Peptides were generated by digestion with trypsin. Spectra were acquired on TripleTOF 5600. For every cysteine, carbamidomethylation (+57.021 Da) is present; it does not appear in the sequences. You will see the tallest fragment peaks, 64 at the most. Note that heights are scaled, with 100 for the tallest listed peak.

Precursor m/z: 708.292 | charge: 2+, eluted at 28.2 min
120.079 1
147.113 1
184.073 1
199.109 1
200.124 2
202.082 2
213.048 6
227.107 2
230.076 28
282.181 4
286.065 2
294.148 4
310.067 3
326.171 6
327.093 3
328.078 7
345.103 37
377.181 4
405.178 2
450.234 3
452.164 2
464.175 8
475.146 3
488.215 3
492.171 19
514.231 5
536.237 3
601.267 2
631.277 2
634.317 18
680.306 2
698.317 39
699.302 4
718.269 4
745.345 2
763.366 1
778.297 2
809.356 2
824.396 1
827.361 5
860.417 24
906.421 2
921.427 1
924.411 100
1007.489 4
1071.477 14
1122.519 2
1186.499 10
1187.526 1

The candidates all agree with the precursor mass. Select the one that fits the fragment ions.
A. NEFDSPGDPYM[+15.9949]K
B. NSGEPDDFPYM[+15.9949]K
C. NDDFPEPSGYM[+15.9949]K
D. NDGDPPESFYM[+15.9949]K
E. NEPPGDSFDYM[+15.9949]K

Answer C: NDDFPEPSGYM[+15.9949]K. b and y ions matched: 2 for A, 3 for B, 14 for C, 4 for D and 2 for E.

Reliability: firm
Peak assignments:
120.079 imm(F)
147.113 y1
202.082 a2
213.048 b2-NH3
230.076 b2
294.148 y2
327.093 b3-H2O
328.078 b3-NH3
345.103 b3
405.178 y7-H2O++
450.234 y4-CH4SO
464.175 a4
475.146 b4-NH3
492.171 b4
514.231 y4
536.237 y9++
601.267 y5
634.317 y6-CH4SO
680.306 y6-H2O
698.317 y6
718.269 b6
763.366 y7-CH4SO
809.356 y7-H2O
827.361 y7
860.417 y8-CH4SO
924.411 y8
1071.477 y9
1186.499 y10